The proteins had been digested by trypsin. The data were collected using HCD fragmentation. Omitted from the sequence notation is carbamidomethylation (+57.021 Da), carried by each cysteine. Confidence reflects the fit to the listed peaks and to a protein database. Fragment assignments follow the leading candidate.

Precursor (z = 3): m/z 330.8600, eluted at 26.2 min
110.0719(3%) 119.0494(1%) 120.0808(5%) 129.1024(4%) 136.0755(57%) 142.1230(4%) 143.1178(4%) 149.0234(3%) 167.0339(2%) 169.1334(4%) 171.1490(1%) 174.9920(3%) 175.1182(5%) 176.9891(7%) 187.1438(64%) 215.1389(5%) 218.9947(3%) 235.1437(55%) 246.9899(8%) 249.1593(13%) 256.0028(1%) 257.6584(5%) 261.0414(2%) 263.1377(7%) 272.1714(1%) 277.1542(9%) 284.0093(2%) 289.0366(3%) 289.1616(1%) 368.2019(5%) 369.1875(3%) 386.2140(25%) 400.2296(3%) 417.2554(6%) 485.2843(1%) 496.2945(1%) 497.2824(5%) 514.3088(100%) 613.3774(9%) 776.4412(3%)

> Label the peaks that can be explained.
417.26 is y3+ | 514.31 is y4+ | 257.66 is y4++ | 613.38 is y5+ | 776.44 is y6+ | 215.14 is b2+ | 129.10 is y1-H2O+ | 400.23 is y3-NH3+ | 497.28 is y4-NH3+ | 187.14 is a2+ | 235.14 is int YV-CO | 249.16 is int LY-CO | 263.14 is int YV | 277.15 is int LY | 368.20 is int PNR | 136.08 is imm(Y)

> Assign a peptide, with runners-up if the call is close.
TLYVPNRK, probability 90%